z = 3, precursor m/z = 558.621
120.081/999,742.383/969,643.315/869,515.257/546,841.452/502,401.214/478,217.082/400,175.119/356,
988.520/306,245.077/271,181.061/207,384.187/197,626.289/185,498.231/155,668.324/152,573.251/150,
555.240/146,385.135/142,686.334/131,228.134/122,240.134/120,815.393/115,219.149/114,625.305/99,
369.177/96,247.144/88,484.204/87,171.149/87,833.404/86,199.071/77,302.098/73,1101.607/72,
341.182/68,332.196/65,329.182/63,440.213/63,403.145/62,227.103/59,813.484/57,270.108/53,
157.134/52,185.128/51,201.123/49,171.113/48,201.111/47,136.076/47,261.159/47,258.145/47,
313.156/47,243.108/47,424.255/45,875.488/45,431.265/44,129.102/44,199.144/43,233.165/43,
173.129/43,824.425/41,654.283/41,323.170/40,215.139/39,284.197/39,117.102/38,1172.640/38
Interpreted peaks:
| m/z | ion |
|---|---|
| 120.081 | immonium F |
| 742.383 | y6 |
| 643.315 | y5 |
| 515.257 | y4 |
| 841.452 | y7 |
| 401.214 | y3 |
| 217.082 | a2 |
| 175.119 | y1 |
| 988.520 | y8 |
| 245.077 | b2 |
| 384.187 | y3-NH3 |
| 626.289 | y5-NH3 |
| 498.231 | y4-NH3 |
| 668.324 | b7-H2O |
| 573.251 | b6 |
| 555.240 | b6-H2O |
| 385.135 | b4-H2O |
| 686.334 | b7 |
| 228.134 | internal VQ |
| 240.134 | internal GTV-H2O |
| 815.393 | b8-H2O |
| 219.149 | internal FV-CO |
| 625.305 | y5-H2O |
| 247.144 | internal FV |
| 484.204 | b5-H2O |
| 171.149 | internal VV-CO |
| 833.404 | b8 |
| 302.098 | b3 |
| 1101.607 | y9 |
| 332.196 | internal ALF |
| 329.182 | internal GTVA |
| 403.145 | b4 |
| 227.103 | internal PE |
| 157.134 | internal AL-CO |
| 185.128 | internal AL |
| 201.123 | internal TV |
| 171.113 | internal VA |
| 201.111 | y3++ |
| 261.159 | internal LF |
| 258.145 | internal GTV |
| 313.156 | y5-H2O++ |
| 243.108 | internal QN |
| 431.265 | internal VALF |
| 199.144 | internal VV |
| 233.165 | internal LF-CO |
| 173.129 | internal TV-CO |
| 824.425 | y7-NH3 |
| 284.197 | internal VAL |
| 1172.640 | y10 |
Proposed peptide: DEGTVALFVVQNPER [firm]
Elemental formula: C73H116N20O25
Calculated monoisotopic mass: 1672.8420 Da
Explained intensity: 90%
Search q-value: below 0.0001
Source protein: 3-hydroxyanthranilate 3,4-dioxygenase (HAAO, A0A8C4GEC1)
Location: 270-284
Observed mass: 1672.841 Da
Order not shown by the fragments: D1-E2, P13-E14

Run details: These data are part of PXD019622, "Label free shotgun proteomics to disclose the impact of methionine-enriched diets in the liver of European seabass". Sample origin: Dicentrarchus labrax. Recorded for this sample: material: liver; time: 85 days of feeding. Cleavage enzyme: trypsin. Instrument for these spectra: Q Exactive.